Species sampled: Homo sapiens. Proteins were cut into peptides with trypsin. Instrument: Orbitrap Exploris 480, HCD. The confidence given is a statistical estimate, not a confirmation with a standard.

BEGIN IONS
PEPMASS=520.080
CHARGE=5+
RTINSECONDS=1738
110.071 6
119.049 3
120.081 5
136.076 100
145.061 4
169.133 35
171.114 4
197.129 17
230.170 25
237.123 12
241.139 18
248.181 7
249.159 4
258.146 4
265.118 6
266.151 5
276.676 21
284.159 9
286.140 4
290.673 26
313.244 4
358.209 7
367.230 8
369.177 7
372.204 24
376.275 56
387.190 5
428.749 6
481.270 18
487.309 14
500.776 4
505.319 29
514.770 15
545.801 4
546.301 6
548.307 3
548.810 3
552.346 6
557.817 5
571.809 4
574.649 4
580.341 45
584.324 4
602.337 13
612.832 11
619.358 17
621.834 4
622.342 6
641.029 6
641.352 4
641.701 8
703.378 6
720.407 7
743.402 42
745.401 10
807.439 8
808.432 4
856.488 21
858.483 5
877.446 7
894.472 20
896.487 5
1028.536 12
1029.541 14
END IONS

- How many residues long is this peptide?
  It has 19 residues.

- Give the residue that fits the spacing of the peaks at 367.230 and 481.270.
  Gap of 114.040 observed, consistent with residue mass 114.043 for asparagine (N).

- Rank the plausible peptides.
  [TMT6plex]-HNVYIN[Deamidated]GITYTPVSSTNEK[TMT6plex]
Match confidence: good, 95%
Other candidates: nothing close

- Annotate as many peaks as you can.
  y1 +K[TMT6plex] at 376.275, y2 +E at 505.319, y3 +N at 619.358, y4 +T at 720.407, y5 +S at 807.439, y6 +S at 894.472, y8^2+ +PV at 545.801, b1 +[TMT6plex]-H at 367.230, b2 +N at 481.270, b2^2+ at 241.139, b3 +V at 580.341, b3^2+ at 290.673, b4 +Y at 743.402, b4^2+ at 372.204, b5 +I at 856.488, b5^2+ at 428.749, b7 +N[Deamidated]G at 1028.536, b7^2+ at 514.770, b9^2+ +IT at 621.834, y2-H2O at 487.309, y3-NH3 at 602.337, y6-NH3 at 877.446, b9-H2O^2+ at 612.832, a3 at 552.346, internal PV-CO at 169.133, internal GI at 171.114, internal PV at 197.129, internal TY-CO at 237.123, internal TY at 265.118, internal PVS-H2O at 266.151, internal PVS at 284.159, internal IN[Deamidated]G at 286.140, internal N[Deamidated]GIT at 387.190, imm(H) at 110.071, imm(Y) at 136.076, tag ion at 230.170, b7 13C at 1029.541